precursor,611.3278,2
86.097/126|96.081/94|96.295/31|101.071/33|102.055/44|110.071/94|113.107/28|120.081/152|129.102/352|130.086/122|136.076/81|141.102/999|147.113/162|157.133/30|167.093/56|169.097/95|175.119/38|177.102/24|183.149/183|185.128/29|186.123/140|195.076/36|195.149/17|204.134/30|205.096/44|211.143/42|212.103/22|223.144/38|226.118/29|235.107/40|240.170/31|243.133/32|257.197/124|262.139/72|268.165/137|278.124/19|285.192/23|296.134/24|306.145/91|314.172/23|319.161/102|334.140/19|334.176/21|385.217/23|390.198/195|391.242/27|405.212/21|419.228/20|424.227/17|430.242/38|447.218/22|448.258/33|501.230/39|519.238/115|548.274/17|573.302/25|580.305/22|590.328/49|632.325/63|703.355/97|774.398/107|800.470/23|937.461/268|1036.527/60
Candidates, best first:
1. [+57.0215]-KVYAAIEAGDK [fairly confident, 85%]
2. other [doubtful, 15%]
Modified residues: carbamidomethylation on the N-terminus
Molecular formula: C54H88N14O18
Intensity explained: 55%
Bonds covered: 10 of 10
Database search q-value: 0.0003
Neutral mass: 1220.641 Da
Residues whose order the peaks leave open: none
Ions assigned: imm. L/I at 86.097, imm. E at 102.055, y1-H2O at 129.102, y1-NH3 at 130.086, imm. Y at 136.076, y1 at 147.113, int AI-CO at 157.133, int AI at 185.128, b1 at 186.123, int YA at 235.107, int IE at 243.133, a2 at 257.197, y2 at 262.139, b2-NH3 at 268.165, b2 at 285.192, int YAA at 306.145, int AIE at 314.172, y3 at 319.161, int VYA at 334.176, y4 at 390.198, int VYAA at 405.212, int YAAI at 419.228, b3-H2O at 430.242, b3 at 448.258, y5-H2O at 501.230, y5 at 519.238, b5-NH3 at 573.302, b5 at 590.328, y6 at 632.325, y7 at 703.355, y8 at 774.398, y9 at 937.461, y10 at 1036.527

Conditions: Sample source (organism): Escherichia coli. The proteins underwent trypsin digestion. These are HCD spectra acquired on Q Exactive.